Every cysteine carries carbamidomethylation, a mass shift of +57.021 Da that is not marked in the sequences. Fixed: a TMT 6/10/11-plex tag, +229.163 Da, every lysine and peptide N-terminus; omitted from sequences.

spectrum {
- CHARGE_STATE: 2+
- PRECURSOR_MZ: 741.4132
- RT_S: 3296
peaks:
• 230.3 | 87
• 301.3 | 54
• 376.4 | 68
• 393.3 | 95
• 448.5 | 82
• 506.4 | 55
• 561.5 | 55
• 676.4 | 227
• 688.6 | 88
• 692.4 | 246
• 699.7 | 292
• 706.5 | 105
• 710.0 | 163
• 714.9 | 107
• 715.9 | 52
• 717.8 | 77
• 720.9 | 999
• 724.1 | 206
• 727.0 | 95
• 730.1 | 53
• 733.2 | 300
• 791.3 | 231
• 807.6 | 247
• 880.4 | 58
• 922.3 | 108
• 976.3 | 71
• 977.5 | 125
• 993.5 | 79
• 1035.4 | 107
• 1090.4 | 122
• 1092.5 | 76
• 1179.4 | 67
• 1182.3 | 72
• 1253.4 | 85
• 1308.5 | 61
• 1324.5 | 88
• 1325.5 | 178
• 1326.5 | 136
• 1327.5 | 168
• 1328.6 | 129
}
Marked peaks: 976.3 y9; 393.3 b1 +Y; 506.4 b2 +L; 733.2 prec-NH3(2+)
Putative peptide: YLGSTQLVSER 60%
Observed mass: 1480.812 Da

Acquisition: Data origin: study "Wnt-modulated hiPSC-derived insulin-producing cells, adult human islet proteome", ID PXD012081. The biological source of the sample is Homo sapiens. Recorded for this sample: run type: fraction series; material: hiPSC-derived pancreatic endocrine cells and adult pancreatic islets (mixed in TMT pool); extract: basic pH reversed-phase peptide fraction. The proteins were cleaved with trypsin. Which instrument and fragmentation? Orbitrap Fusion and CID. MS2 resolution: low (0.5 m/z tolerance).